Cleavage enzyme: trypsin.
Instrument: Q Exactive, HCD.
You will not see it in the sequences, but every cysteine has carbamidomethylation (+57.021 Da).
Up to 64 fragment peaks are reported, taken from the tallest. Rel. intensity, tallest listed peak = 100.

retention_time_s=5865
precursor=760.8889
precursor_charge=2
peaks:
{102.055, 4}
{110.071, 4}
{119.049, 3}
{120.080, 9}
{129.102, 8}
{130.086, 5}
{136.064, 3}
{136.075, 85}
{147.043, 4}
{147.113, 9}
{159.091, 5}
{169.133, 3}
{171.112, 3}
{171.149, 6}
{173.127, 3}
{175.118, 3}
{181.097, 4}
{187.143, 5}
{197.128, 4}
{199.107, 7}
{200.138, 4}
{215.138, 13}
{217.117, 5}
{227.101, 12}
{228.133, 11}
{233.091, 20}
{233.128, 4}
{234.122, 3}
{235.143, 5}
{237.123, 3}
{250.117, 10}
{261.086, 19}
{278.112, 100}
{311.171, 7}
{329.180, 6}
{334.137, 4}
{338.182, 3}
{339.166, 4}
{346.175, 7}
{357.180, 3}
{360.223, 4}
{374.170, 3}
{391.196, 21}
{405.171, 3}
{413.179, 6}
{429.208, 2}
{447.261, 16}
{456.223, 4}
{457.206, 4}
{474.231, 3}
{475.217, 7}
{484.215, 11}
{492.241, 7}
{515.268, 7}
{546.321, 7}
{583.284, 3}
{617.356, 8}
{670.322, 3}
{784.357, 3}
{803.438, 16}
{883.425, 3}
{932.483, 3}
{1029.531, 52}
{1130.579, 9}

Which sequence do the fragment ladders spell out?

The precursor m/z of 760.8889 at charge 2+ translates to a neutral mass of 1519.763 Da.

y ladder, read from the C-terminal end, beginning with water plus a proton (19.018):
y1 147.113: +128.095 = K
y? 360.223: +213.110 = a mass that would fit G + R, or N + V
y? 447.261: +87.038 = S
y? 546.321: +99.060 = V
y? 617.356: +71.035 = A
y? 803.438: +186.082 = W
y? 932.483: +129.045 = E
y? 1029.531: +97.048 = P
y? 1130.579: +101.048 = T
Interval from the last y ion to the full peptide (MH+): 390.19 = unidentified residues

The b-ion series, read from the N-terminus, with a start of 1.007 (one proton):
b2 278.112: +277.105 = a mass that would fit N + Y
b3 391.196: +113.084 = L/I
b4 492.241: +101.045 = T

What the steps support is (277.105 Da)LTPEWAVS(213.110 Da)K; they leave the rest open. L stands for leucine or isoleucine, which have the same mass.

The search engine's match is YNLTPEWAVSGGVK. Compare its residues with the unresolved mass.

YN weighs 277.106, for the gap of 277.105.
GGV weighs 213.111, for the gap of 213.110.
Peptide mass: 1519.767 Da (calculated).

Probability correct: 0.99
Marked peaks:
  278.112 b2
  136.075 Y immonium
  1029.531 y10
  391.196 b3
  261.086 b2-NH3
  803.438 y8
  447.261 y5
  215.138 int. LT
  227.101 int. PE
  484.215 int. PEWA
  228.133 int. NL
  250.117 a2
  147.113 y1
  1130.579 y11
  129.102 y1-H2O
  617.356 y7
  492.241 b4
  199.107 int. TP
  515.268 y10++
  311.171 int. NLT-H2O
  475.217 b4-NH3
  546.321 y6
  329.180 int. NLT
  413.179 int. PEW
  130.086 y1-NH3
  159.091 W immonium
  187.143 int. LT-CO
  360.223 y4
  181.097 int. TP-H2O
  200.138 int. NL-CO
  197.128 int. LT-H2O
  102.055 E immonium
  583.284 int. PEWAV
  374.170 b3-NH3
  474.231 b4-H2O
  932.483 y9
  171.112 int. AV